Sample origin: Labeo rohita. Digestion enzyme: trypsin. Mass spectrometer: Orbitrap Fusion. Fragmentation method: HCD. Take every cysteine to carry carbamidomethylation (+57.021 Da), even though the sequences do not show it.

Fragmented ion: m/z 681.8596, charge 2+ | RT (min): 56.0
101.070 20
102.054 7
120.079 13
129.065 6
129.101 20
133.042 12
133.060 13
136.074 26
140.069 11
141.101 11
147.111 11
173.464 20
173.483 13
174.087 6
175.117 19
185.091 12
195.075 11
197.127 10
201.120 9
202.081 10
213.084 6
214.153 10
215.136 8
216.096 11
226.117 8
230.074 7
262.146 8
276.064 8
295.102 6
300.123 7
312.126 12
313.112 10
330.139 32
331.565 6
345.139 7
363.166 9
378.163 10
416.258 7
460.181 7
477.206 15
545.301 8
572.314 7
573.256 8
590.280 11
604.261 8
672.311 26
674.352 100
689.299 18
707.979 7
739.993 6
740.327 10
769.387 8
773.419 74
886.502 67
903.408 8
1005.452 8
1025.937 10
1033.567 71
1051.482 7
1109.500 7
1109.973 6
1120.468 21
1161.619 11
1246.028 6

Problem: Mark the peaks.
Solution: 101.070: Imm-Q, 120.079: Imm-F, 174.087: a2, 175.117: y1, 201.120: internal LS, 202.081: b2, 216.096: internal SQ, 262.146: y2, 312.126: b3-H2O, 313.112: b3-NH3, 330.139: b3, 460.181: b4-NH3, 477.206: b4, 572.314: y10-H2O 2+, 573.256: b5-NH3, 590.280: b5, 674.352: y6, 773.419: y7, 886.502: y8, 1033.567: y9, 1161.619: y10

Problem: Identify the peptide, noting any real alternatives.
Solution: NSQFLVGNQLSR (prob. 99%)

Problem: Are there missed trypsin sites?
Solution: Missed sites: 0.

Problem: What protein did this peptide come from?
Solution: Glutathione S-transferase (H4Q32_008764, A0ABQ8M3H3), residues 142 to 153; it is shared, with other genes numbering 2.